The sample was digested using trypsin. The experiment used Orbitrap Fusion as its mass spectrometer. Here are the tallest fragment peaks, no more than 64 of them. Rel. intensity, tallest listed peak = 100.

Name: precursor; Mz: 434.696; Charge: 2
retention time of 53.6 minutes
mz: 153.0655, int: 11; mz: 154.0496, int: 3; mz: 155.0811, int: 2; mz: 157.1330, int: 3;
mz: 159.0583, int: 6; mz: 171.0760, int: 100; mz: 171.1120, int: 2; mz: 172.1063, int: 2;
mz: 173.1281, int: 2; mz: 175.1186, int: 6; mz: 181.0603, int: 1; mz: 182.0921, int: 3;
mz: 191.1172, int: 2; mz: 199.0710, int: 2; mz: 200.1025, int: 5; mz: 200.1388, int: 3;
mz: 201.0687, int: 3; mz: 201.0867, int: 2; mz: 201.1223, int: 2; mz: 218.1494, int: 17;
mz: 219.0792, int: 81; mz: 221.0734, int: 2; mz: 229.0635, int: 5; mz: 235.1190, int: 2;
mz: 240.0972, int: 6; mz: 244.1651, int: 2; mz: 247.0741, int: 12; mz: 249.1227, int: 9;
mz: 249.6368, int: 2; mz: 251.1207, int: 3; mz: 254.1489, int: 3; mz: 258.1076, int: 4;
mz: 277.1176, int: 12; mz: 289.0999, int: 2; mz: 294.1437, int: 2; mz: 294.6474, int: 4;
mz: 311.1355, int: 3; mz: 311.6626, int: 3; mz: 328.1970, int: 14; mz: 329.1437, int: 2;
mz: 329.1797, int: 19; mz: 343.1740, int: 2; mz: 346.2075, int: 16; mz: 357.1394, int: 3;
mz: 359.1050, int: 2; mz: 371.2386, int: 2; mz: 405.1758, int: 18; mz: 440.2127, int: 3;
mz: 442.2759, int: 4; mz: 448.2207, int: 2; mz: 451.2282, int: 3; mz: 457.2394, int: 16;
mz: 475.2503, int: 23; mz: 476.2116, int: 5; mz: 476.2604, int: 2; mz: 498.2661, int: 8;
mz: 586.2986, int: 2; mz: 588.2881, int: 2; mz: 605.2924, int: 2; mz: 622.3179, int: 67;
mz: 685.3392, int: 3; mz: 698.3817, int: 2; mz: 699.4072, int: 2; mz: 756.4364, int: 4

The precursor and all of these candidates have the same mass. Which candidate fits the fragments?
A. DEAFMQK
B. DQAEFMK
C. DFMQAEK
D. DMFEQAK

Option D, DMFEQAK.

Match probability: 99%
Peak assignments: int. QA-CO = 172.1063, int. QA = 200.1025, y2-H2O = 200.1388, y2-NH3 = 201.1223, y2 = 218.1494, a2 = 219.0792, b2-H2O = 229.0635, int. EQ-H2O = 240.0972, b2 = 247.0741, int. FE-CO = 249.1227, int. EQ = 258.1076, int. FE = 277.1176, int. EQA-H2O = 311.1355, y5++ = 311.6626, y3-H2O = 328.1970, int. EQA = 329.1437, y3-NH3 = 329.1797, y3 = 346.2075, int. FEQ = 405.1758, y4-H2O = 457.2394, y4 = 475.2503, int. FEQA = 476.2116, y5-NH3 = 605.2924, y5 = 622.3179